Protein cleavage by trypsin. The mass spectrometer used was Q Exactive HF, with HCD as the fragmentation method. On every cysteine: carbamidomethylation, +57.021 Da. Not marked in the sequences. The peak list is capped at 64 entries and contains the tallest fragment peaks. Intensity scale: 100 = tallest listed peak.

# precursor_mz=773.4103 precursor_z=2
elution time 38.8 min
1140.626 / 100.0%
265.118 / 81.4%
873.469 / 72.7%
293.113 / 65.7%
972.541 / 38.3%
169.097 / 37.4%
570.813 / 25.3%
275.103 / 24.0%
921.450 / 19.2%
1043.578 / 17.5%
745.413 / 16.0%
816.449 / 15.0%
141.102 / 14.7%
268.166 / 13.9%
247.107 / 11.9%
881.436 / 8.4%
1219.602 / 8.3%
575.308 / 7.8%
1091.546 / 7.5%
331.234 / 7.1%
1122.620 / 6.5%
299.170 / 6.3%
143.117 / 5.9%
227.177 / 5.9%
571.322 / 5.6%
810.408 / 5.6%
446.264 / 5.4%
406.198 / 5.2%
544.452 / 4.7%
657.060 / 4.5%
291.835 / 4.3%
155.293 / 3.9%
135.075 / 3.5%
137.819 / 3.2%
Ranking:
1. EYIPAVGAGLEDALK (99%)
Mods: none
Molecular formula: C70H112N16O23
Calculated mass: 1544.8086 Da
Neutral mass: 1544.806 Da
Residues the ladder does not order: E1-Y2, G9-L10, A13-K15
Annotation:
1140.626 / 100.0% y12
265.118 / 81.4% a2
873.469 / 72.7% y9
293.113 / 65.7% b2
972.541 / 38.3% y10
169.097 / 37.4% internal PA
570.813 / 25.3% y12^2
275.103 / 24.0% b2-H2O
921.450 / 19.2% unknown
1043.578 / 17.5% y11
745.413 / 16.0% y7
816.449 / 15.0% y8
141.102 / 14.7% internal PA-CO
268.166 / 13.9% internal PAV
247.107 / 11.9% unknown
881.436 / 8.4% unknown
1219.602 / 8.3% unknown
575.308 / 7.8% y5
1091.546 / 7.5% unknown
331.234 / 7.1% y3
1122.620 / 6.5% y12-H2O
299.170 / 6.3% internal AVGA
143.117 / 5.9% unknown
227.177 / 5.9% unknown
571.322 / 5.6% unknown
810.408 / 5.6% unknown
446.264 / 5.4% y4
406.198 / 5.2% b3
544.452 / 4.7% unknown
657.060 / 4.5% unknown
291.835 / 4.3% unknown
155.293 / 3.9% unknown
135.075 / 3.5% unknown
137.819 / 3.2% unknown